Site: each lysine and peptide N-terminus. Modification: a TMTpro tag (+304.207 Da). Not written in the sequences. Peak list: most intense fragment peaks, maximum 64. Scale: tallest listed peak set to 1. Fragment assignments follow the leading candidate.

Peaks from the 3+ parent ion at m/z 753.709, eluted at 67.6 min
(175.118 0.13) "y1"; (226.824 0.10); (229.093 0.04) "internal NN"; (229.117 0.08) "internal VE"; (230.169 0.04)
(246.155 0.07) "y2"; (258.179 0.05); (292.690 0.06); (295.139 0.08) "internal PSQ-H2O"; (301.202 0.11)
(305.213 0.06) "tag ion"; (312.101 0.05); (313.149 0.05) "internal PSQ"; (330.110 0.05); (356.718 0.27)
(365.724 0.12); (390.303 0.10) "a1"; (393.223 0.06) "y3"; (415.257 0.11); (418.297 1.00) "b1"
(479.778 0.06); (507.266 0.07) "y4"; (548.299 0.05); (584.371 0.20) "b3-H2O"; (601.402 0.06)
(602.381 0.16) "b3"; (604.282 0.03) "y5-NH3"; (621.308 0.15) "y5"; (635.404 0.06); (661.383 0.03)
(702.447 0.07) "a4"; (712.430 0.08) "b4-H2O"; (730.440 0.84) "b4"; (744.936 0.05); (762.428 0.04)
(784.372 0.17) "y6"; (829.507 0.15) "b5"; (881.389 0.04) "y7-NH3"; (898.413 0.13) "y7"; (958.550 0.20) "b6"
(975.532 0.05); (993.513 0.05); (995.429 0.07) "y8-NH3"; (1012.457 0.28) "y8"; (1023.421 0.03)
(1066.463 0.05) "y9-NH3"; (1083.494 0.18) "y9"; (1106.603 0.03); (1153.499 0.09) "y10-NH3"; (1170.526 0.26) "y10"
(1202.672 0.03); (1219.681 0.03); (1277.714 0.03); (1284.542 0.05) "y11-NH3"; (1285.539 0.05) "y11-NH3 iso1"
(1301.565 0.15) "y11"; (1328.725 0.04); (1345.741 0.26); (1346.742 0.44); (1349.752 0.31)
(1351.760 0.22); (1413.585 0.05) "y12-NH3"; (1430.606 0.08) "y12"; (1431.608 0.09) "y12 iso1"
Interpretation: LPSQVEMSANNYNNFAR 99%
Modifications: only the fixed ones | Molecular formula: C91[13C]7H152N26[15N]2O31S | Bonds covered: 15 of 16 | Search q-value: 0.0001 | Precursor neutral mass: 2258.105 Da | Stretches of unproven order: P2-S3
Likely also present: GGISTGESILLR, 2+, precursor 753.94. Ions: y5 601.402, b8 993.513, b9 1106.603, b10 1219.681

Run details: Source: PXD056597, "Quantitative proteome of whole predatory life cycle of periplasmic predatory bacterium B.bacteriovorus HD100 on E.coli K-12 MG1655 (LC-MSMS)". This one is from Bdellovibrio bacteriovorus HD100. Conditions of this sample: strain: HD100 and K-12 MG1655; material: cell pellet; genotype: wild type; medium: Ca/HEPES buffer. The sample was digested using trypsin. The instrument used was Orbitrap Fusion Lumos.